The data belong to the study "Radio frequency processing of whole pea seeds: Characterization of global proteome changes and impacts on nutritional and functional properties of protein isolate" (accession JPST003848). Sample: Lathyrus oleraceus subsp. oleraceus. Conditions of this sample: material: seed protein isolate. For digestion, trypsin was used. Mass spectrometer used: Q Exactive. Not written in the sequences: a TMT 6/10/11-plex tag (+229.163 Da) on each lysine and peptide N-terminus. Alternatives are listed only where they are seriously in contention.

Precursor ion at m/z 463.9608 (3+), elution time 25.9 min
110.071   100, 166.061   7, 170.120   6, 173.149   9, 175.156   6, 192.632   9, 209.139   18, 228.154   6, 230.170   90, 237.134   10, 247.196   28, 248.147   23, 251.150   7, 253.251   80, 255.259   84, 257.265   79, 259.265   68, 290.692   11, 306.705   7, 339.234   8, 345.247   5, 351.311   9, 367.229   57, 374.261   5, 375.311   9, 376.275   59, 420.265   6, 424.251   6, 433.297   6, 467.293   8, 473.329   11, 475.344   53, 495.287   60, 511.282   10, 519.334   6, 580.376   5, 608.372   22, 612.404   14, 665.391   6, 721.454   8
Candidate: HQIIHVKG 95%
Monoisotopic mass: 1388.8658 Da
Precursor mass error: -3.8 ppm
Share of listed intensity explained: 38%
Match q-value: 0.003
Protein match: Cupin type-1 domain-containing protein (KIW84_032049, A0A9D4XTC5)
Residues: 247-254
Order taken from the database: H5-V6, K7-G8
Fragment ions: H immonium (110.071), tag ion (230.170), b(2) (495.287), b(1) (367.229), b(2)++ (248.147), b(3) (608.372), a(1) (339.234), b(4) (721.454), a(2) (467.293), y(2) (433.297), a(3) (580.376)